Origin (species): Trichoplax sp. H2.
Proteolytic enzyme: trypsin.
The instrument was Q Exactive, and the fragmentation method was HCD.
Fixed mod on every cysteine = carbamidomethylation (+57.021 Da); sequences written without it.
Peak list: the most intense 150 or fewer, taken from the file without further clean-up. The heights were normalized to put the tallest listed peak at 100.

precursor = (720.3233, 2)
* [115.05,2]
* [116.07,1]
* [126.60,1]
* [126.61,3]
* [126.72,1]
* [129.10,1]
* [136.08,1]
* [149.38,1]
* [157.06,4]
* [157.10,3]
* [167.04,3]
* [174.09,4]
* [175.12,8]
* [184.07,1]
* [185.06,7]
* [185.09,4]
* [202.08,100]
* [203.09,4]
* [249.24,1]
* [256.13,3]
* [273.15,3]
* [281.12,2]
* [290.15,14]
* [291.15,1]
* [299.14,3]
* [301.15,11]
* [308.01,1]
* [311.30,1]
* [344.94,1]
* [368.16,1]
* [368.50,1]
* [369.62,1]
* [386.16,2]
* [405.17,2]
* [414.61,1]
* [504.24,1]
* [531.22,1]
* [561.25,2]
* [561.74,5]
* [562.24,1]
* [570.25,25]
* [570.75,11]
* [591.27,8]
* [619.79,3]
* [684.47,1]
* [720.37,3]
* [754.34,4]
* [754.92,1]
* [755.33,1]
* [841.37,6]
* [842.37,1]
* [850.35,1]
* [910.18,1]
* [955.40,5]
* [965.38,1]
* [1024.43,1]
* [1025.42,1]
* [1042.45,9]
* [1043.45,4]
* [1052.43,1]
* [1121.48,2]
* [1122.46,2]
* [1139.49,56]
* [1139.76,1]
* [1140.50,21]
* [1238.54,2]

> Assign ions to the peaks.
y1 (175.12), y2 (290.15), y3 (405.17), y4 (504.24), y5 (591.27), y6 (754.34), y7 (841.37), y8 (955.40), y9 (1042.45), y10 (1139.49), y10(2+) (570.25), y11(2+) (619.79), b2 (202.08), b3 (301.15), y9-H2O (1024.43), y9-NH3 (1025.42), y10-H2O (1121.48), y10-NH3 (1122.46), y10-H2O(2+) (561.25), y10-NH3(2+) (561.74), b2-H2O (184.07), b2-NH3 (185.06), a2 (174.09), a3 (273.15), internal PS-CO (157.10), internal PS (185.09), internal PSN-H2O (281.12), internal PSN (299.14), imm(Y) (136.08), b2 M+1 (203.09), y2 M+1 (291.15), y10(2+) M+1 (570.75), y7 M+1 (842.37), y9 M+1 (1043.45), y10 M+1 (1140.50)

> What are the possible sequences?
SNVPSNSYSVDDR
Confidence in the match: firm
Runners-up: nothing close

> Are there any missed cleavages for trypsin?
No.